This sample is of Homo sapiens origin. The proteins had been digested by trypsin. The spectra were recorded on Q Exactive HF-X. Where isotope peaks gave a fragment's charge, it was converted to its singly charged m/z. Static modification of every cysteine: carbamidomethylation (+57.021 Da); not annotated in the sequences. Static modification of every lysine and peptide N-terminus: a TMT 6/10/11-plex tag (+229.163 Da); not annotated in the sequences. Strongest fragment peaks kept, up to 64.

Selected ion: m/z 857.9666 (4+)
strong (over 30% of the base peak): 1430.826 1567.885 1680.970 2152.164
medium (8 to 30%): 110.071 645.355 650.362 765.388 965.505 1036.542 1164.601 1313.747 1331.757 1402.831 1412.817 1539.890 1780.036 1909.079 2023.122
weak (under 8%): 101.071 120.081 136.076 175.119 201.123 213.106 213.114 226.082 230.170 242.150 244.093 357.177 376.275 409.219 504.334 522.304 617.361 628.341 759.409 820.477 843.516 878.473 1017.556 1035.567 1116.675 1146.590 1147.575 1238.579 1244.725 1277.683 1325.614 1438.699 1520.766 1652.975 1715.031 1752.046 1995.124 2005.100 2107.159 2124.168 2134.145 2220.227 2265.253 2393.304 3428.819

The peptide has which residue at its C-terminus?
Arginine (R).

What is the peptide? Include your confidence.
LETADKQSVHIVENEIQASIDQIFSR
Assignment confidence: 99%
Alternative assignments: n/a

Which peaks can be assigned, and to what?
101.071 -> Q immonium | 110.071 -> H immonium | 120.081 -> F immonium | 175.119 -> y1 | 201.123 -> internal SI | 226.082 -> internal EN-H2O | 230.170 -> cleaved tag | 242.150 -> internal IQ | 244.093 -> internal EN | 357.177 -> internal NEI | 409.219 -> y3 | 522.304 -> y4 | 650.362 -> y5 | 759.409 -> b5 | 765.388 -> y6 | 878.473 -> y7 | 965.505 -> y8 | 1036.542 -> y9 | 1116.675 -> b6 | 1146.590 -> y10-H2O | 1147.575 -> y10-NH3 | 1164.601 -> y10 | 1244.725 -> b7 | 1277.683 -> y11 | 1313.747 -> b8-H2O | 1331.757 -> b8 | 1402.831 -> a9 | 1412.817 -> b9-H2O | 1430.826 -> b9 | 1520.766 -> y13 | 1539.890 -> a10 | 1567.885 -> b10 | 1652.975 -> a11 | 1680.970 -> b11 | 1752.046 -> a12 | 1780.036 -> b12 | 1909.079 -> b13 | 1995.124 -> a14 | 2005.100 -> b14-H2O | 2023.122 -> b14 | 2124.168 -> a15 | 2134.145 -> b15-H2O | 2152.164 -> b15 | 2265.253 -> b16 | 2393.304 -> b17

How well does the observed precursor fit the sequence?
Theory gives m/z 857.9661; the error is then +0.6 ppm.

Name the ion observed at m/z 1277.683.
For m/z 1277.683, the assignment is y11: the last 11 residues (IQASIDQIFSR), charge 1+.

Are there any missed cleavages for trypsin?
1 altogether: after K6.